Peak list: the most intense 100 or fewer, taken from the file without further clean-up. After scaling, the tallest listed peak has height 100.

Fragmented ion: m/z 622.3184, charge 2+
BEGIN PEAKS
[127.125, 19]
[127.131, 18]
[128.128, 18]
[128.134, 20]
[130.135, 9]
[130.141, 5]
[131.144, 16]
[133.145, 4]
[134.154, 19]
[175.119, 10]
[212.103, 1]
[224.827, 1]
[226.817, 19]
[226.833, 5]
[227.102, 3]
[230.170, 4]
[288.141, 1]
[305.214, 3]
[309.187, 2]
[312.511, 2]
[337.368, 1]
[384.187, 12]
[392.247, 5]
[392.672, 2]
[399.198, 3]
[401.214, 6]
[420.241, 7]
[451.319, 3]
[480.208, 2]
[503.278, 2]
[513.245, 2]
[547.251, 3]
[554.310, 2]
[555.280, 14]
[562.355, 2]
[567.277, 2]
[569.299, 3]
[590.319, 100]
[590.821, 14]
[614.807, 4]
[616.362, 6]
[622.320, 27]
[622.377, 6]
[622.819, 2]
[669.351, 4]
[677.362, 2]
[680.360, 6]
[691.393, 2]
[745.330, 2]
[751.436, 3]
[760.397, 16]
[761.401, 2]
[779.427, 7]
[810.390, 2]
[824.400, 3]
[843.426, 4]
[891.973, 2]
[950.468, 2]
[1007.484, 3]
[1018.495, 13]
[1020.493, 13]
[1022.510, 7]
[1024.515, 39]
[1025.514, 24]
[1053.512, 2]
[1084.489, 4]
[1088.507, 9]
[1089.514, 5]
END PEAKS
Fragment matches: 175.119 = y1 +R, 401.214 = y3 +PE, 677.362 = y5 +LY, 824.400 = y6 +M[+15.9949], 420.241 = b1 +[+304.2071]-D, 567.277 = b2 +M[+15.9949], 680.360 = b3 +L, 843.426 = b4 +Y, 384.187 = y3-NH3, 547.251 = y4-NH3, 760.397 = y6-CH4SO, 503.278 = b2-CH4SO, 616.362 = b3-CH4SO, 779.427 = b4-CH4SO, 392.247 = a1, 590.319 = precursor-CH4SO++, 622.320 = precursor++, 305.214 = intact tag, 127.125 = reporter ion, 127.131 = reporter ion, 128.128 = reporter ion, 128.134 = reporter ion, 130.135 = reporter ion, 130.141 = reporter ion, 131.144 = reporter ion, 133.145 = reporter ion, 134.154 = reporter ion, 590.821 = precursor-CH4SO++ isotope, 622.819 = precursor++ isotope, 761.401 = y6-CH4SO isotope
Possible sequences:
- [+304.2071]-DM[+15.9949]LYPER - 0.99
Mods: a TMTpro tag on the N-terminus and oxidation on M2
Chemical formula: C48[13C]7H87N11[15N]2O17S
Precursor error: -1.3 ppm
Matched intensity: 63%
Bonds covered: 5 of 6
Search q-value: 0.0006
Neutral mass: 1242.622 Da
Order not fixed by the main ion series: P5-E6

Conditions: The protease here was trypsin. Instrument | Orbitrap Fusion Lumos.